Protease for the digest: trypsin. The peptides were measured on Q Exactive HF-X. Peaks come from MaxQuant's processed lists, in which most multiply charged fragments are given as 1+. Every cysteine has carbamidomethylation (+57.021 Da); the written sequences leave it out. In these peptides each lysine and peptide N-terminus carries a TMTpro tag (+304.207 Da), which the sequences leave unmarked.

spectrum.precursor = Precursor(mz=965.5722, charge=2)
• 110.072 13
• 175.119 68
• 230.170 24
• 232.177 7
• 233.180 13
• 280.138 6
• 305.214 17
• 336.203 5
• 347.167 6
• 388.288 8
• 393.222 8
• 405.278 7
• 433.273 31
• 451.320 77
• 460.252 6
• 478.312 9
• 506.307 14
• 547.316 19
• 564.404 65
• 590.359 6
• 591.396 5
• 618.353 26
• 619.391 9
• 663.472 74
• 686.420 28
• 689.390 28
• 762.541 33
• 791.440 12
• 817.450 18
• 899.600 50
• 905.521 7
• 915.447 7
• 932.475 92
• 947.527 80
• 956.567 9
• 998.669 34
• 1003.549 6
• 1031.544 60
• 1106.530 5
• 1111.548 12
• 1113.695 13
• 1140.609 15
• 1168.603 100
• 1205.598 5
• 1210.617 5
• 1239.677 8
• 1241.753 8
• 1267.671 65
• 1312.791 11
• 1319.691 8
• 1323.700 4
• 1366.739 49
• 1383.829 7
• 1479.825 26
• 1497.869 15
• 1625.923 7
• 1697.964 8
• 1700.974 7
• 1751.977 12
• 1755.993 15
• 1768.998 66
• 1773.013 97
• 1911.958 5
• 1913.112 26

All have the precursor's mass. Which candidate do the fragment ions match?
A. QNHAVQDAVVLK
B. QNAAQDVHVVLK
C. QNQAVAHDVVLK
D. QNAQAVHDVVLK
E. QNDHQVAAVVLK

Best fit: B
b and y ions matched to peaks: 12 for A, 22 for B, 12 for C, 16 for D and 12 for E.

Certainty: firm, 99%
Annotation: 110.072: imm(H), 305.214: intact tag, 336.203: int. VHV, 405.278: a1, 433.273: b1, 451.320: y1, 547.316: b2, 564.404: y2, 590.359: a3, 618.353: b3, 663.472: y3, 689.390: b4, 762.541: y4, 817.450: b5, 899.600: y5, 915.447: b6-NH3, 932.475: b6, 956.567: p-H2O++, 998.669: y6, 1003.549: a7, 1031.544: b7, 1113.695: y7, 1140.609: a8, 1168.603: b8, 1239.677: a9, 1241.753: y8, 1267.671: b9, 1312.791: y9, 1366.739: b10, 1383.829: y10, 1479.825: b11, 1497.869: y11